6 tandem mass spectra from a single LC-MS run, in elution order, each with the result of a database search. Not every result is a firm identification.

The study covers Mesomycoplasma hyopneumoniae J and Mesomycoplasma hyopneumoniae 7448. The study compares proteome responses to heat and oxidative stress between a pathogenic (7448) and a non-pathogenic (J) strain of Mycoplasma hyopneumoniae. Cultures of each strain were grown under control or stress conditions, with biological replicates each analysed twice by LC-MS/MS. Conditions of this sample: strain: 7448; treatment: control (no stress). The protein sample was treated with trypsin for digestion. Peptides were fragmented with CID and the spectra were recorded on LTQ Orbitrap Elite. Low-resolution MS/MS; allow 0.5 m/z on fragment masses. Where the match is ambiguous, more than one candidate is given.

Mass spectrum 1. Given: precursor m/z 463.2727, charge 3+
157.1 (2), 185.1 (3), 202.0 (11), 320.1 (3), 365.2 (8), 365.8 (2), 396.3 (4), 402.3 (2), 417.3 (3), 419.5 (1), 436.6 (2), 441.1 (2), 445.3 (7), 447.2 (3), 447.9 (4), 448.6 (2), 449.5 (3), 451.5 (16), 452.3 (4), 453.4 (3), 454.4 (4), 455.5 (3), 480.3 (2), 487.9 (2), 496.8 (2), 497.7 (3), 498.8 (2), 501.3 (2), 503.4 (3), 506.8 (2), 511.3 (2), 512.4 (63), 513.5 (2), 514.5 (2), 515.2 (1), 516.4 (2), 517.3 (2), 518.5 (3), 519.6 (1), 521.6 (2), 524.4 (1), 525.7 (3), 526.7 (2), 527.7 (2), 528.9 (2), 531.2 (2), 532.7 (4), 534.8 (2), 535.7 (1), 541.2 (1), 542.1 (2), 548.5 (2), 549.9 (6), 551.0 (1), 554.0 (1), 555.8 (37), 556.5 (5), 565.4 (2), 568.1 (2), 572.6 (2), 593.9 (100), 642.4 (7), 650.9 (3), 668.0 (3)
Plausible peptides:
- SNYPPVLKASLAK	0.90
Mass error: +6.6 ppm
Matched intensity: 48%
Backbone bonds with an ion: 2 of 12
Observed mass: 1386.796 Da
Order not fixed by the main ion series: S1-N2, P4-K13
Assigned peaks: 512.4 [y10 2+] | 593.9 [y11 2+ +Y] | 202.0 [b2 +SN] | 365.2 [b3 +Y]

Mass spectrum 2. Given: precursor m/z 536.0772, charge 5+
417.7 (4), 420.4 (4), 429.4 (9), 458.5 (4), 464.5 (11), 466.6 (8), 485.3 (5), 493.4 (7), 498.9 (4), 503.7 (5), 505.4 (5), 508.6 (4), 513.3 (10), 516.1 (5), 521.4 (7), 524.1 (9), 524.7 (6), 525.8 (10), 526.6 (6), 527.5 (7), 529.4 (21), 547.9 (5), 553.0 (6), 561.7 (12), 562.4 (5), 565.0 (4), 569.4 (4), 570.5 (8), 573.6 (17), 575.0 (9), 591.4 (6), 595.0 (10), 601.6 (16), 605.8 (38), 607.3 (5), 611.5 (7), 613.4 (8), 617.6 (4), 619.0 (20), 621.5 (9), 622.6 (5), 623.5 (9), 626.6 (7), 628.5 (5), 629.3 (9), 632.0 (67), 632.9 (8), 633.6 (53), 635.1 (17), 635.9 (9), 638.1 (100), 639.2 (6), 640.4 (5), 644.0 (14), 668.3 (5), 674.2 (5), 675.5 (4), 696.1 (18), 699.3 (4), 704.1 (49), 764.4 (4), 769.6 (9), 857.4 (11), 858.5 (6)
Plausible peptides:
- KEEGGRHTPFFKNYKPQFYFR	0.99
Mass error: +3.7 ppm
Matched intensity: 24%
Backbone bonds with an ion: 6 of 20
Observed mass: 2675.350 Da
Order not fixed by the main ion series: K1-T8, P9-F10, K12-N13, Y14-K15, P16-F18, Y19-R21
Assigned peaks: 485.3 [y3 +YFR] | 857.4 [y6 +PQF] | 429.4 [y6 2+] | 575.0 [y8 2+ +YK] | 696.1 [y10 2+ +KN] | 464.5 [y10 3+] | 769.6 [y11 2+ +F] | 595.0 [y13 3+ +PF] | 570.5 [b10 2+] | 644.0 [b11 2+ +F] | 629.3 [a6] | 632.0 [y9 2+ or y4] | 858.5 [y6 M+1]

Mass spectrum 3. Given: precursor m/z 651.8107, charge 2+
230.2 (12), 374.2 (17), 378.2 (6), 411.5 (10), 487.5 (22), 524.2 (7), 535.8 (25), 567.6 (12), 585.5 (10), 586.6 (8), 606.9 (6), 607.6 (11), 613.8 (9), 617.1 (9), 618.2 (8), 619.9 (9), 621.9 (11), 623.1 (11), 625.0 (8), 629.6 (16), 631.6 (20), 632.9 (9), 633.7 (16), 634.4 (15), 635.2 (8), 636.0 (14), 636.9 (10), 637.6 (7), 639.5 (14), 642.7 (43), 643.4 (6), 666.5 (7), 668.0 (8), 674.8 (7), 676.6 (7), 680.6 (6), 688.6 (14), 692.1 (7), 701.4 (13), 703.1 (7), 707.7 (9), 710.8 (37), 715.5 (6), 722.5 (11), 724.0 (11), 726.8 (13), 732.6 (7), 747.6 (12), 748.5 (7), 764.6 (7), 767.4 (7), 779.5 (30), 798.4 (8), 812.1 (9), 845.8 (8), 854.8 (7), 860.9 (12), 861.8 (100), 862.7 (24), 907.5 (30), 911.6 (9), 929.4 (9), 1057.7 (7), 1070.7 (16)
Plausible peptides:
- MTYQEYLQAR	0.99
Mass error: -0.4 ppm
Matched intensity: 27%
Backbone bonds with an ion: 6 of 9
Observed mass: 1301.607 Da
Order not fixed by the main ion series: M1-T2, E5-Y6, A9-R10
Assigned peaks: 374.2 [y3 +QAR] | 487.5 [y4 +L] | 779.5 [y6 +EY] | 907.5 [y7 +Q] | 1070.7 [y8 +Y] | 535.8 [y8 2+] | 524.2 [b4] | 929.4 [b7 +EYL] | 1057.7 [b8 +Q] | 378.2 [b3-H2O] | 798.4 [b6-H2O] | 911.6 [b7-H2O] | 642.7 [precursor-H2O 2+]

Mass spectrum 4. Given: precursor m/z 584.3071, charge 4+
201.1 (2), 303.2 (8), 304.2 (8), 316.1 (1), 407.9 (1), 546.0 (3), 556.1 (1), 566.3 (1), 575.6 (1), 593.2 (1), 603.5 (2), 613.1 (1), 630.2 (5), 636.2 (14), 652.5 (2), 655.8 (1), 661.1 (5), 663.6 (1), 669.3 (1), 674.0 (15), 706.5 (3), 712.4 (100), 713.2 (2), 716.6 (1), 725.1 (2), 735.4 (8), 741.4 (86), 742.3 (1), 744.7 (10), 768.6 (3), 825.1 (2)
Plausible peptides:
- ISDIEKLSQDDFENIKNLGR	0.99
Mass error: +5.6 ppm
Matched intensity: 81%
Backbone bonds with an ion: 9 of 19
Observed mass: 2333.199 Da
Order not fixed by the main ion series: E5-K6, S8-Q9, F12-R20
Assigned peaks: 546.0 [y9 2+] | 603.5 [y10 2+ +D] | 661.1 [y11 2+ +D] | 768.6 [y13 2+ +SQ] | 825.1 [y14 2+ +L] | 636.2 [y16 3+ +EK] | 674.0 [y17 3+ +I] | 712.4 [y18 3+ +D] | 741.4 [y19 3+ +S] | 735.4 [y19-H2O 3+ or y19-NH3 3+]

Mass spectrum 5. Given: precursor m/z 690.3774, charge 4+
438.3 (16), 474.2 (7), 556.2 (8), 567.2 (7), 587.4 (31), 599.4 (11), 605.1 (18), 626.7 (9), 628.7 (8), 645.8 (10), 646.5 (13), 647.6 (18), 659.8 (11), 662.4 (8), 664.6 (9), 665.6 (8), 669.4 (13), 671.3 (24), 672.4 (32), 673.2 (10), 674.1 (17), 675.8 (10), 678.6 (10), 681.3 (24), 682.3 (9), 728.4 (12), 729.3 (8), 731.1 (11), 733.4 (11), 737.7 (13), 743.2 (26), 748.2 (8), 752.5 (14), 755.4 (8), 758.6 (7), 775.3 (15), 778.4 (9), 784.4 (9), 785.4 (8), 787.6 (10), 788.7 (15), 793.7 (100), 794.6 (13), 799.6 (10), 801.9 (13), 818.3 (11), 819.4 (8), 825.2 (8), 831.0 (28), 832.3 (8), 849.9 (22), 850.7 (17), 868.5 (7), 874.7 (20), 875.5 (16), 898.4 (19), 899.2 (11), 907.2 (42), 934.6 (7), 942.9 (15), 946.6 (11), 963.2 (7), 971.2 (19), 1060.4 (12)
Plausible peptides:
- HMSSLDFGANLTTNKPEKSLLTILK	0.99
Mass error: +2.5 ppm
Matched intensity: 35%
Backbone bonds with an ion: 10 of 24
Observed mass: 2757.480 Da
Order not fixed by the main ion series: H1-L5, T13-K18, S19-L20, L21-K25
Assigned peaks: 587.4 [y5] | 787.6 [y7 +SL] | 743.2 [y13 2+] | 793.7 [y14 2+ +T] | 567.2 [y15 3+ +L] | 907.2 [y16 2+ +N] | 942.9 [y17 2+ +A] | 971.2 [y18 2+ +G] | 556.2 [b5] | 671.3 [b6 +D] | 818.3 [b7 +F] | 438.3 [b8 2+ +G] | 946.6 [b9 +A] | 1060.4 [b10 +N]

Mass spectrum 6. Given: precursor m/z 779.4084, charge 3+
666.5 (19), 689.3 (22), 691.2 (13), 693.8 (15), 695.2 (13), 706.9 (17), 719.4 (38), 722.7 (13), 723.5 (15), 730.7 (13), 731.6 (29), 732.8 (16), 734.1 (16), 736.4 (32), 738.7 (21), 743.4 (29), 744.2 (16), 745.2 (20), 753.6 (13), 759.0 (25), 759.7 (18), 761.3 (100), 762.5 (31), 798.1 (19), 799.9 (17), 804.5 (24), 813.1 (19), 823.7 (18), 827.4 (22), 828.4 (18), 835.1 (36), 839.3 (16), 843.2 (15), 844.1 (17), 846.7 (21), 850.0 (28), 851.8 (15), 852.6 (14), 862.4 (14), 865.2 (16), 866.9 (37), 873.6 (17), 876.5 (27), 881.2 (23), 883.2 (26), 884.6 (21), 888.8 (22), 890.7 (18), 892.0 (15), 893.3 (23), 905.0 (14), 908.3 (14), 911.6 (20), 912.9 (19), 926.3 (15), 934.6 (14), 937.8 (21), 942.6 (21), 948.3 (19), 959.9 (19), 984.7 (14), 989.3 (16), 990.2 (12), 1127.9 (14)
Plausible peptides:
- GSTTQDVFNTVLISALQVEEGK	0.60
- something else	0.40
Observed mass: 2335.203 Da
Assigned peaks: 689.3 [y6 or b7]